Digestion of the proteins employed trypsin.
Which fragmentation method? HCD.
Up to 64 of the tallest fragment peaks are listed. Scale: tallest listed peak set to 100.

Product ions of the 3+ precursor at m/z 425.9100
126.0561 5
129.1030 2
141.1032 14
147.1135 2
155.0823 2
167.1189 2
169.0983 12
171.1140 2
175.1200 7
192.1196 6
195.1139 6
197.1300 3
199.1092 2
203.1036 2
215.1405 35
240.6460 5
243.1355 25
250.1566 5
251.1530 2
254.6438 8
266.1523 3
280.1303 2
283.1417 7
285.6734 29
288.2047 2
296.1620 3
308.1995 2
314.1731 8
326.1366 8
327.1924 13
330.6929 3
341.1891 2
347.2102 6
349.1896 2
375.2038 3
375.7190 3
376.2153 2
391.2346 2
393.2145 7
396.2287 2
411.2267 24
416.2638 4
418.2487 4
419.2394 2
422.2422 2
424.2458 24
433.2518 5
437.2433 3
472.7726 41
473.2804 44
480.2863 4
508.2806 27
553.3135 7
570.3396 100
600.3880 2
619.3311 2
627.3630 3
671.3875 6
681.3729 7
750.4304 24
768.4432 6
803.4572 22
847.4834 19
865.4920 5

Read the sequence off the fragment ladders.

The neutral mass is 1274.708 Da for the 3+ precursor at m/z 425.9100.

y series, read from the C-terminus, starting from water plus a proton (19.018):
y1 175.1200: +156.1022 = R
y2 288.2047: +113.0847 = L/I
y3 416.2638: +128.0591 = Q
y5 570.3396: +154.0758 = maybe G + P; order not shown
y6 671.3875: +101.0479 = T
y7 768.4432: +97.0557 = P
y8 865.4920: +97.0488 = P
From the final y ion to the whole peptide (MH+): 410.22 = a stretch of undetermined residues

Stepping through the b ions from the N-terminus, beginning from a proton (1.007):
b2 243.1355: +242.1282 = maybe E + L/I, or K + N; order not shown
b3 314.1731: +71.0376 = A
b4 411.2267: +97.0536 = P
b5 508.2806: +97.0539 = P

Reading, N- to C-terminus: (242.1282 Da)APPPT(154.0758 Da)QLR (unresolved stretches are given as masses). Each L may be isoleucine.

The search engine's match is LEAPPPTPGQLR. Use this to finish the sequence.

LE accounts for the 242.1282 gap (calc. 242.127).
PG accounts for the 154.0758 gap (calc. 154.074).
Calculated mass 1274.698 Da; observed 1274.708 Da.

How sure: 0.99
Fragment ions: 141.1032: int(AP-28), 155.0823: int(PG), 167.1189: int(PP-28), 169.0983: int(AP), 171.1140: int(PT-28), 175.1200: y1, 195.1139: int(PP), 199.1092: int(PT), 215.1405: a2, 243.1355: b2, 266.1523: int(APP), 283.1417: int(PGQ), 285.6734: y5^2, 288.2047: y2, 296.1620: b3-18, 314.1731: b3, 327.1924: y6-18^2, 375.7190: y7-18^2, 376.2153: y7-17^2, 393.2145: b4-18, 396.2287: int(PGQL), 411.2267: b4, 416.2638: y3, 424.2458: y8-18^2, 433.2518: y8^2, 472.7726: y9-18^2, 480.2863: a5, 508.2806: b5, 553.3135: y5-17, 570.3396: y5, 671.3875: y6, 750.4304: y7-18, 768.4432: y7, 847.4834: y8-18, 865.4920: y8